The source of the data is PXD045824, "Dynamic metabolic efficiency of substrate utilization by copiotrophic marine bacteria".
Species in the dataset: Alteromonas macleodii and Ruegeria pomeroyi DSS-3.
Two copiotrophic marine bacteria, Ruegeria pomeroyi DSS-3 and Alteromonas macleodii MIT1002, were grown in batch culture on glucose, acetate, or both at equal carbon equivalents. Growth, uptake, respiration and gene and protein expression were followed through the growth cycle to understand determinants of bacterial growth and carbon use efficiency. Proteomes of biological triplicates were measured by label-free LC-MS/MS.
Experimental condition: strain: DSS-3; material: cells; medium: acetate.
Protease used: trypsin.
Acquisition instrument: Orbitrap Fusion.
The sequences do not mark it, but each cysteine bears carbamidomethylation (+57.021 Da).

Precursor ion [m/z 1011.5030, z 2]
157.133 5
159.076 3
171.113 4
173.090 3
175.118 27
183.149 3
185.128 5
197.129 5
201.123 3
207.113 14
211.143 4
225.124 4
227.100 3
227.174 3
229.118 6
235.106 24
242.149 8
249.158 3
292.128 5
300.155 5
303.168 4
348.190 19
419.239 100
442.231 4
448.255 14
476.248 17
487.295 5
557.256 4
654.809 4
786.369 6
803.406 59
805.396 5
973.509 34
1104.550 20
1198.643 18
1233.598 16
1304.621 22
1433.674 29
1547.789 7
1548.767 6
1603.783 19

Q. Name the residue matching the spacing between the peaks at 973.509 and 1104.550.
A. The interval measures 131.041 and matches methionine (M), residue mass 131.040.

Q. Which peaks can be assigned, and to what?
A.
- y1, 175.118
- y3, 419.239
- y7, 803.406
- y9, 973.509
- y10, 1104.550
- y11, 1233.598
- y12, 1304.621
- y13, 1433.674
- b2, 235.106
- b3, 348.190
- b5, 476.248
- b16, 1603.783
- y7-NH3, 786.369
- a2, 207.113
- a5, 448.255
- int LA-CO, 157.133
- int GI, 171.113
- int AT, 173.090
- int LP-CO, 183.149
- int LA, 185.128
- int LP, 211.143
- int LAG, 242.149
- int GIE, 300.155

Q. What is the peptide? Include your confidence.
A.
1. AYLAGIEAEMGLPATDPFR	99%

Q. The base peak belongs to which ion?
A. m/z 419.239 represents y3, namely the last 3 residues (PFR), charge 1+.

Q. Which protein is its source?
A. EBNA-1 nuclear protein (SPO3607, Q5LMF6, Ruegeria pomeroyi), residues 302 to 320.